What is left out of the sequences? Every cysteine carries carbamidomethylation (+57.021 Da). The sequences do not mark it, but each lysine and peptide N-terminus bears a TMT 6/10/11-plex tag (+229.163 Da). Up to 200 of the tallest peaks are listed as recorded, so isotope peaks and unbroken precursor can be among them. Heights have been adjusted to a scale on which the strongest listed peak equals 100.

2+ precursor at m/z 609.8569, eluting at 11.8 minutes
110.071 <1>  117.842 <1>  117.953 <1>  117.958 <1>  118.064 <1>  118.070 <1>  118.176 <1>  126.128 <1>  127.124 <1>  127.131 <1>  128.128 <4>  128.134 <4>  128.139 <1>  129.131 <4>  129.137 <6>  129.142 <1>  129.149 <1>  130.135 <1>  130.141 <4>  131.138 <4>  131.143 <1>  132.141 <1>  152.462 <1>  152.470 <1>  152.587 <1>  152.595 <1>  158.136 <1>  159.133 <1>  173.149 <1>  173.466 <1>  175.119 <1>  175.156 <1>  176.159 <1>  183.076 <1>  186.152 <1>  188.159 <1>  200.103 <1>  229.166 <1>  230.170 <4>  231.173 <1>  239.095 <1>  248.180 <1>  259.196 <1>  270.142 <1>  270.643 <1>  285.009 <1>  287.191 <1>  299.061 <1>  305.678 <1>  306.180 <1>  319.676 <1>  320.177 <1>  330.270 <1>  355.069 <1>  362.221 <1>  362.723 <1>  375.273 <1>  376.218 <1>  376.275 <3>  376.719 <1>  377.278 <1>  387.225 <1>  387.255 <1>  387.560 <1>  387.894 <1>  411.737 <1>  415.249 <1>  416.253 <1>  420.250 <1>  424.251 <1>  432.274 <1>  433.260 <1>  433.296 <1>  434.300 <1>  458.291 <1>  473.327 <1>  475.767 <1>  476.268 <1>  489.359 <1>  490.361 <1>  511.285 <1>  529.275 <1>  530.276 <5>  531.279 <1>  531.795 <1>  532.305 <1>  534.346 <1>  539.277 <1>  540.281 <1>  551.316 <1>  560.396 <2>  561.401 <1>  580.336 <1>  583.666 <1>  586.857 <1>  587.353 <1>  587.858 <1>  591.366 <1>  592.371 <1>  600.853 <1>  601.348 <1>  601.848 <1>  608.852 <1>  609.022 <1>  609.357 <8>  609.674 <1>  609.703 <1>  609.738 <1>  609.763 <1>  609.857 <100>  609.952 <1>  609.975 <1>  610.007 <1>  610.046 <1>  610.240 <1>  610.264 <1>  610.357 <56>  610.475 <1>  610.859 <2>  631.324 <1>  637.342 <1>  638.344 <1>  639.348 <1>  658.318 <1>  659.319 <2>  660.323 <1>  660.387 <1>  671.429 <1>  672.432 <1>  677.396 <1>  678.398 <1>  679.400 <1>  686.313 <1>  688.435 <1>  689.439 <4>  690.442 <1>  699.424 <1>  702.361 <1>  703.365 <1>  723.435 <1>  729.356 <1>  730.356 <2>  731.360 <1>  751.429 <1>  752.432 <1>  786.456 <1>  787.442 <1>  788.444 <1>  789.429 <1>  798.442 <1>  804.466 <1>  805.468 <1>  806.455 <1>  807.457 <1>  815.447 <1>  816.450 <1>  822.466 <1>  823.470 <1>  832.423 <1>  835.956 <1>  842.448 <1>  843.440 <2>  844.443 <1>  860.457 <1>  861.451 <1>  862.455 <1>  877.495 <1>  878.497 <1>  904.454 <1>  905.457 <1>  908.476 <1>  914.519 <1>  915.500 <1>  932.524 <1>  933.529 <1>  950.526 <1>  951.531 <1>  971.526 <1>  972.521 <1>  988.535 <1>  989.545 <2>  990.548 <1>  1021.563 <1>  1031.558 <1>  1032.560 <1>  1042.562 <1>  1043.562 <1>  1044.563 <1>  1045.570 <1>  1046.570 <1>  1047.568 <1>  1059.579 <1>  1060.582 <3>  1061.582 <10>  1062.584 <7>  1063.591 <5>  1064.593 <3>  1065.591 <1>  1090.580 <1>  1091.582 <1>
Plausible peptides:
* GQDEALK - 99%
Modified residues: only the fixed ones | Theoretical neutral mass: 1217.7021 Da | Share of listed intensity explained: 57% | Species: Chaetomium thermophilum | Precursor neutral mass: 1217.699 Da | Stretches of unproven order: none
Fragment ions: y1 at 376.275; y2 at 489.359; y3 at 560.396; y4 at 689.439; y5 at 804.466; y6 at 932.524; b1 at 287.191; b2 at 415.249; b3 at 530.276; b4 at 659.319; b5 at 730.356; b6 at 843.440; y4-H2O at 671.429; y5-H2O at 786.456; y5-NH3 at 787.442; y6-H2O at 914.519; y6-NH3 at 915.500; a1 at 259.196; a2 at 387.255; a4 at 631.324; a5 at 702.361; a6 at 815.447; precursor-H2O^2 at 600.853; precursor-NH3^2 at 601.348; precursor^2 at 609.857; cleaved tag at 230.170; reporter at 126.128; reporter at 127.124; reporter at 127.131; reporter at 128.128; reporter at 128.134; reporter at 128.139; reporter at 129.131; reporter at 129.137; reporter at 129.142; reporter at 130.135; reporter at 130.141; reporter at 131.138; reporter at 131.143; reporter iso1 at 132.141; cleaved tag iso1 at 231.173; y1 iso1 at 377.278; b2 iso1 at 416.253; y2 iso1 at 490.361; b3 iso1 at 531.279; y3 iso1 at 561.401; precursor-NH3^2 iso1 at 601.848; b4 iso1 at 660.323; y4-H2O iso1 at 672.432; y4 iso1 at 690.442; a5 iso1 at 703.365; b5 iso1 at 731.360; y5 iso1 at 805.468; a6 iso1 at 816.450; b6 iso1 at 844.443; y6 iso1 at 933.529

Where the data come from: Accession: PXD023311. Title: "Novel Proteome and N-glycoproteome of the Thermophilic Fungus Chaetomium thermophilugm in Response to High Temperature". The sample originates from Thermochaetoides thermophila. Digestion: trypsin. Fragmentation by HCD; spectra measured on Q Exactive Plus.